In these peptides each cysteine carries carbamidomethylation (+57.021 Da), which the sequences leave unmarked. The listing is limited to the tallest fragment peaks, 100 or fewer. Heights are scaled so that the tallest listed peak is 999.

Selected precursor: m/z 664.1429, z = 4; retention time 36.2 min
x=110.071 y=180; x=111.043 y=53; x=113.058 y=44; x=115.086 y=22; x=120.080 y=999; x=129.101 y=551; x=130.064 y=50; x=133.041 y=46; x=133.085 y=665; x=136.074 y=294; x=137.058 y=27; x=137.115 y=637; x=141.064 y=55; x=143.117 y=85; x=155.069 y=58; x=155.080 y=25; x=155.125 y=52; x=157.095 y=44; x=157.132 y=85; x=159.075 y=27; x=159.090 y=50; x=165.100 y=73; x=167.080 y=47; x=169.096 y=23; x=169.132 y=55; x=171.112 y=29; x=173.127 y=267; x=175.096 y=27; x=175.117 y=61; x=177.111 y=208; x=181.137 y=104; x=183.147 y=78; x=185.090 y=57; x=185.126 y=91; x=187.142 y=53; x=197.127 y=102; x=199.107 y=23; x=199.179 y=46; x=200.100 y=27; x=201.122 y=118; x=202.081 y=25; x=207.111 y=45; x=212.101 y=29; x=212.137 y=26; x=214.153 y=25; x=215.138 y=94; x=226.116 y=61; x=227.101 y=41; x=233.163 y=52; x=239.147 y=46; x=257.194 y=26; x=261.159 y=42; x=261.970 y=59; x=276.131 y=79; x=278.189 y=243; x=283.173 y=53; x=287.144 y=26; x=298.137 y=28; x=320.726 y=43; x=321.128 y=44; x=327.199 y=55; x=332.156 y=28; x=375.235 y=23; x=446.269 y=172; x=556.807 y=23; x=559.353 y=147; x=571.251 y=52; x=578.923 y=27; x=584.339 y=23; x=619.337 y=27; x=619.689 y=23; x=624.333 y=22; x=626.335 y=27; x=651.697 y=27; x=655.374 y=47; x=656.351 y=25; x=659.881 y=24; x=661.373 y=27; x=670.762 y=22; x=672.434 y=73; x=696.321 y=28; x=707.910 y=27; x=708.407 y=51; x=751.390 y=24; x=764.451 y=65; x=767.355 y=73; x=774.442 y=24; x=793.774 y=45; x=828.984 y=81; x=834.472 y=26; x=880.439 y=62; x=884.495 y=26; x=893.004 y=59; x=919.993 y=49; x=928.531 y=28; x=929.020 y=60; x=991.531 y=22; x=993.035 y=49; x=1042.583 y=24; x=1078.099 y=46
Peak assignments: 175.117: y1 +R, 375.235: y3 +TV, 446.269: y4 +A, 559.353: y5 +I, 672.434: y6 +L, 707.910: y12²⁺, 764.451: y13²⁺ +I, 828.984: y14²⁺ +E, 893.004: y15²⁺ +Q, 928.531: y16²⁺ +A, 993.035: y17²⁺ +E, 1042.583: y18²⁺ +V, 1078.099: y19²⁺ +A, 257.194: b2 +KK, 129.101: b2²⁺, 793.774: b21³⁺, 884.495: y15-NH3²⁺, 708.407: y12²⁺ 13C
Best match: KKQIAVEAQEILRTDKELIATVR at M+1
Posterior probability: 0.90
Theoretical neutral mass: 2651.5334 Da
Matched intensity: 19%
Backbone bonds with an ion: 15 of 22
Protein: Flotillin-2 (FLOT2, Q14254)
Organism: Homo sapiens
Neutral mass: 2652.542 Da (M+1 peak)
Order not shown by the fragments: Q3-I4, L12-E17

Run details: Origin (species): Homo sapiens. Recorded for this sample: material: primary proximal tubular epithelial cells; method: SILAC spike-in (heavy reference), Q Exactive. Fragmentation type: HCD.